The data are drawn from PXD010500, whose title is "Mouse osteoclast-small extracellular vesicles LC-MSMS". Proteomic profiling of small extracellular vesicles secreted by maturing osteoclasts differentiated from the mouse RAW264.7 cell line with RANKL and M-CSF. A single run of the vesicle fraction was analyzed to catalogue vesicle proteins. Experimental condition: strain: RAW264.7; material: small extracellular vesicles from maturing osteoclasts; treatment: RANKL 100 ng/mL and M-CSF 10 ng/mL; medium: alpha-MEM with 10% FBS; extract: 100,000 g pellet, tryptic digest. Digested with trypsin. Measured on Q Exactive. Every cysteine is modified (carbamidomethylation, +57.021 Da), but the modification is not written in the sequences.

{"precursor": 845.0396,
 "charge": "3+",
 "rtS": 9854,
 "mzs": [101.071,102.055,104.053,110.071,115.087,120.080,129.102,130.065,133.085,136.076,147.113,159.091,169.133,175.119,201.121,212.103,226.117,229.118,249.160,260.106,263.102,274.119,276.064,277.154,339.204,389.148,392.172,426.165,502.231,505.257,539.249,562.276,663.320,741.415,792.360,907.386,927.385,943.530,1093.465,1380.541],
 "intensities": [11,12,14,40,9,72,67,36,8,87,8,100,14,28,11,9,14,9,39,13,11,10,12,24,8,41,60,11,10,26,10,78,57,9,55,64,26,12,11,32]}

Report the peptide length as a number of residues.
The peptide has 21 residues.

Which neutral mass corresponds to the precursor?
Using (m/z − 1.00728) × 3, the mass is 2532.097 Da.

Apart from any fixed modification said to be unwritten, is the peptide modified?
The answer is no.

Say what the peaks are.
159.09 [imm. W] | 136.08 [imm. Y] | 562.28 [y5] | 120.08 [imm. F] | 907.39 [y8] | 392.17 [y3] | 663.32 [y6] | 792.36 [y7] | 389.15 [int DLC] | 249.16 [a2] | 1380.54 [y12] | 175.12 [y1] | 927.39 [b7] | 505.26 [y4] | 277.15 [b2] | 276.06 [int CD] | 102.06 [imm. E] | 1093.47 [y9] | 426.17 [int YFD] | 201.12 [int DL-CO] | 263.10 [int FD] | 539.25 [b4] | 274.12 [int LC] | 502.23 [int LCDL] | 229.12 [int DL]

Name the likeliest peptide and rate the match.
LYFDLCDLIGDDWDETGLGCR (high, 99%)